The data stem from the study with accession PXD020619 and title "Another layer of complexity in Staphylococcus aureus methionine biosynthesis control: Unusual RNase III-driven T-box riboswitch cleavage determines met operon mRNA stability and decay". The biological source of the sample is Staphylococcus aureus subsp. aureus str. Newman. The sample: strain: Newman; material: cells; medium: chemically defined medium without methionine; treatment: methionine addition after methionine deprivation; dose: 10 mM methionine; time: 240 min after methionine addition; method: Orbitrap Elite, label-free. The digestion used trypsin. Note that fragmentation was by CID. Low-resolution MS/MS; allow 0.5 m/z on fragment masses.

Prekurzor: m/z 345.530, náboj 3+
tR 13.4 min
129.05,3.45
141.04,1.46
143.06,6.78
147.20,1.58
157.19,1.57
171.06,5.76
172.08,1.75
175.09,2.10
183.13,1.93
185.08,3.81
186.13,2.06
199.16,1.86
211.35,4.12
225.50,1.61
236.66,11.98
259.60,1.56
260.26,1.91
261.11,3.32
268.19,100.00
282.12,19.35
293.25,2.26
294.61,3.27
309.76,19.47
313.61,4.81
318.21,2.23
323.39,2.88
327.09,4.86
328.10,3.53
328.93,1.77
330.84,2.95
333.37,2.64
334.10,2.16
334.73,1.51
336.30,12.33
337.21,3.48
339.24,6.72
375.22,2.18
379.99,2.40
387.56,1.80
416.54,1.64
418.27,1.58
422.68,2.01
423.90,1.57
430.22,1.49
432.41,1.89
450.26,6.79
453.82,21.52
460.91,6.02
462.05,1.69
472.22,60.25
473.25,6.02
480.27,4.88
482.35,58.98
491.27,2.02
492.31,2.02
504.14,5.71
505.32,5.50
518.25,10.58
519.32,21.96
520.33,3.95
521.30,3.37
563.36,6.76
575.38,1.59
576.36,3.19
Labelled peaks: y2 +NK 261.11; y3 +N 375.22; y4 +P 472.22; y4^2 236.66; y8^2 453.82; y9^2 +G 482.35; b5 450.26; b6 +I 563.36; b6^2 282.12; y4+i 473.25
Hits:
1. AGAHIIPNNK (prob. 99%)
Chemical formula: C45H75N15O13; Calculated monoisotopic mass: 1033.5669 Da; Matched intensity: 39%; Bond coverage: 6 of 9; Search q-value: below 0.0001; Protein: Ribonuclease J 2 (rnj2, Q99UJ7); Position in protein: 354-363; Taxon: Staphylococcus aureus; Neutral mass: 1033.568 Da; Residues the ladder does not order: A3-I5, N9-K10